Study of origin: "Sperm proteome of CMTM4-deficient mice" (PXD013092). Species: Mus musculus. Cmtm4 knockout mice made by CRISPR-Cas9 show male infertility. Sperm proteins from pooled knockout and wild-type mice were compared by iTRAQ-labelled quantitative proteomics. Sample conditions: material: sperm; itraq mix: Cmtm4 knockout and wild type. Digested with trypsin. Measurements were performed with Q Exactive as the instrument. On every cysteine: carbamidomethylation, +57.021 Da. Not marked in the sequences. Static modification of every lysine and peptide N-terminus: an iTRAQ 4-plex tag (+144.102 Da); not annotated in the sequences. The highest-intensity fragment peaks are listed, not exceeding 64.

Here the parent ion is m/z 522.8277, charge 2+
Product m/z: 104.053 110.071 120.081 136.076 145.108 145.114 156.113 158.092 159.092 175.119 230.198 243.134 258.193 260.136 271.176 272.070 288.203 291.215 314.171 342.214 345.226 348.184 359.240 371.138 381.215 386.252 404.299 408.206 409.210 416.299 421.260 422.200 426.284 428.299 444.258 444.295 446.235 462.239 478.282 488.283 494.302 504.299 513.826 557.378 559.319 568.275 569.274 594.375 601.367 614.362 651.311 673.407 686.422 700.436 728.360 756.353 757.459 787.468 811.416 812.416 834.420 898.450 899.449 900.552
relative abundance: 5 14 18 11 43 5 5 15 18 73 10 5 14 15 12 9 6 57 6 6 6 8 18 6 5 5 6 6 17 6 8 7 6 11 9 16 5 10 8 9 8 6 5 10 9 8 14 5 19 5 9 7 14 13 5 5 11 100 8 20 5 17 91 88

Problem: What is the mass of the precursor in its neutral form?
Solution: (m/z − 1.00728) × 2 = 1043.641 Da.

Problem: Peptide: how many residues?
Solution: 8 residues long.

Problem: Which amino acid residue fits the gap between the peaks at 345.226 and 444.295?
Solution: The step is 99.069; valine (V) has residue mass 99.068 and matches it.

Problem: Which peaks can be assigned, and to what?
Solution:
| m/z | ion |
|---|---|
| 175.119 | y1 |
| 288.203 | y2 |
| 359.240 | y3 |
| 488.283 | y4 |
| 601.367 | y5 |
| 700.436 | y6 |
| 787.468 | y7 |
| 258.193 | b1 |
| 345.226 | b2 |
| 444.295 | b3 |
| 557.378 | b4 |
| 686.422 | b5 |
| 757.459 | b6 |
| 158.092 | y1-17 |
| 271.176 | y2-17 |
| 342.214 | y3-17 |
| 426.284 | b3-18 |
| 230.198 | a1 |
| 416.299 | a3 |
| 513.826 | parent-18(2+) |
| 314.171 | LEA internal |
| 145.108 | tag ion |

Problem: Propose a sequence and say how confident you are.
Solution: ISVLEALR
Certainty: almost certain, 99%
Lower-ranked matches: none

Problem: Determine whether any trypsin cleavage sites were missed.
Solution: No site was missed.

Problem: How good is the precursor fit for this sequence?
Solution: The calculated value is m/z 522.8303, and the resulting error is -5.0 ppm.

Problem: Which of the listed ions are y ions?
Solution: y1, y2, y3, y4, y5, y6 and y7.

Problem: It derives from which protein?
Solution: ATPase family AAA domain-containing protein 3A (Atad3a, Q925I1), residues 290 to 297.